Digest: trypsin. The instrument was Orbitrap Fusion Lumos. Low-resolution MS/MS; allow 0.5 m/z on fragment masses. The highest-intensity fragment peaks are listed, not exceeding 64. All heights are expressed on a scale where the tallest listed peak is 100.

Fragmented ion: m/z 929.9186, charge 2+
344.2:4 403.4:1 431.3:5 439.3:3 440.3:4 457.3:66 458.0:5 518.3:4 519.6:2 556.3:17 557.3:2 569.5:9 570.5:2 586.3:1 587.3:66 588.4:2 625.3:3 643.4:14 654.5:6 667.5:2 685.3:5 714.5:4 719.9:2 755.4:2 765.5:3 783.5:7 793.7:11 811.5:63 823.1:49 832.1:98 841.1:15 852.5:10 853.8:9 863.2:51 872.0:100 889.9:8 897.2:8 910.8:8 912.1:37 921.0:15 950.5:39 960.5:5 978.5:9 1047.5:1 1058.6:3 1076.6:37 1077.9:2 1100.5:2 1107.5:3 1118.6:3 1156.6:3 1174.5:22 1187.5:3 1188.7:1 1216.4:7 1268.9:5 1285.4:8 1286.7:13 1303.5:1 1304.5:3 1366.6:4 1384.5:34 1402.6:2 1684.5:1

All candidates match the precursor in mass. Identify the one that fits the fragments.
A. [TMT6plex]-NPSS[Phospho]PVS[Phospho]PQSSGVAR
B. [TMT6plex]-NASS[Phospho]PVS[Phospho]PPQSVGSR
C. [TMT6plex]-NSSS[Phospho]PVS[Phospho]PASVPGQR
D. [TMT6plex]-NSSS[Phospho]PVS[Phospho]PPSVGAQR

Answer: C ([TMT6plex]-NSSS[Phospho]PVS[Phospho]PASVPGQR).

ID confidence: 0.95
Peak identities:
457.3: y4
587.3: b4-H3PO4
811.5: y8
950.5: b7-H3PO4
1076.6: y11-H3PO4
1384.5: b11-H2O
1174.5: y11
556.3: y5
921.0: parent-H2O²⁺
643.4: y6
978.5: y9
1285.4: b10-H2O
783.5: b6-H3PO4
1216.4: b9
685.3: b4
431.3: b2
960.5: y9-H2O
714.5: y7
440.3: y4-NH3
518.3: b3
344.2: b1
625.3: y6-H2O
1156.6: y11-H2O
1118.6: b9-H3PO4
439.3: y4-H2O
1304.5: b11-H3PO4
1402.6: b11
557.3: y5 isotope
588.4: b4-H3PO4 isotope
403.4: a2
1047.5: b8-H3PO4
1303.5: b10